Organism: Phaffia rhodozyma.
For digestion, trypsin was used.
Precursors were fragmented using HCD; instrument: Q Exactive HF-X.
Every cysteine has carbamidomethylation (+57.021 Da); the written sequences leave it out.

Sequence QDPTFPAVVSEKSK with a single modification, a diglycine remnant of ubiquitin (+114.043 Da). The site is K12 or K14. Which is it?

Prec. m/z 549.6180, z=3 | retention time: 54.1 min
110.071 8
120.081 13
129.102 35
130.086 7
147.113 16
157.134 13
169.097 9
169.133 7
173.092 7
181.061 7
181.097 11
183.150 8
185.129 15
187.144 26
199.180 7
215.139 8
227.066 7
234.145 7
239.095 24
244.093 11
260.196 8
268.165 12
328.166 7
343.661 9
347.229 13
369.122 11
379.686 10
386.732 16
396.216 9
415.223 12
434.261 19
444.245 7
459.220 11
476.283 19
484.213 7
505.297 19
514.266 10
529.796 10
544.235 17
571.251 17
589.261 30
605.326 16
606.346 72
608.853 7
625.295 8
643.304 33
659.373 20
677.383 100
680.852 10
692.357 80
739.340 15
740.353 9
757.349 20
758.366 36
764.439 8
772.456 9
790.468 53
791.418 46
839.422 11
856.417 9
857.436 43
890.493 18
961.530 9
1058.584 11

Modification site K12, peptide QDPTFPAVVSEK(gg)SK. Supporting ion data: y_1 at 147.113 and y_2 at 234.145. Fit: K12, not K14.

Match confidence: confident, 99%
Ions assigned:
| m/z | ion |
|---|---|
| 692.357 | y_5 |
| 791.418 | y_6 |
| 129.102 | y_1-H2O |
| 589.261 | b_5 |
| 757.349 | b_7 |
| 476.283 | y_3 |
| 890.493 | y_7 |
| 571.251 | b_5-H2O |
| 605.326 | y_4 |
| 147.113 | y_1 |
| 739.340 | b_7-H2O |
| 120.081 | imm(F) |
| 268.165 | PAV internal |
| 1058.584 | y_9 |
| 459.220 | SEK(gg) internal |
| 244.093 | b_2 |
| 514.266 | PTFPA internal |
| 529.796 | y_9²⁺ |
| 396.216 | y_6²⁺ |
| 856.417 | b_8 |
| 961.530 | y_8 |
| 234.145 | y_2 |
| 130.086 | y_1-NH3 |
| 227.066 | b_2-NH3 |